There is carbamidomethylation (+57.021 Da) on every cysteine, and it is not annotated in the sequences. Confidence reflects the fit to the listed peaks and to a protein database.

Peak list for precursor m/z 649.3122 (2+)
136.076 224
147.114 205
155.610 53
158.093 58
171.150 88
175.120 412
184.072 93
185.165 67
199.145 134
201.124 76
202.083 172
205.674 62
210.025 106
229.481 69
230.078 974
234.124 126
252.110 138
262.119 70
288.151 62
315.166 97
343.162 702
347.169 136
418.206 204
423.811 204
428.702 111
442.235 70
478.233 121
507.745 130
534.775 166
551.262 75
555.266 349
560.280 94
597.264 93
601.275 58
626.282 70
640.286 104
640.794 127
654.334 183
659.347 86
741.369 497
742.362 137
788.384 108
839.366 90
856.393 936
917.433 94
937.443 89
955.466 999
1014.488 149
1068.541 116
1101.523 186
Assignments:
mz,ion
175.12,y1 +R
347.17,y3 +GD
418.21,y4 +A
555.27,y5 +H
654.33,y6 +V
741.37,y7 +S
856.39,y8 +D
428.70,y8(2+)
955.47,y9 +V
478.23,y9(2+)
1068.54,y10 +I
534.78,y10(2+)
230.08,b2 +ND
343.16,b3 +I
442.24,b4 +V
158.09,y1-17
839.37,y8-17
937.44,y9-18
626.28,b6-18
202.08,a2
315.17,a3
640.79,p-17(2+)
Peptide call: NDIVDSVHAGDR (confidence 0.99)
Modified residues: none; Mass error: +3.1 ppm; Share of listed intensity explained: 68%; Cleavages seen: 9 of 11

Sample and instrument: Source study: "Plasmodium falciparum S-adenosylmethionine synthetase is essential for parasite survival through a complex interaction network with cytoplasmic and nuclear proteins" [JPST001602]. Conditions of this sample: organism: Plasmodium falciparum; strain: NF54; extract: streptavidin pull-down of biotinylated proteins; method: nanoLC-MS/MS Orbitrap Exploris 480 DDA positive mode. enzyme=trypsin. The experiment used HCD for fragmentation.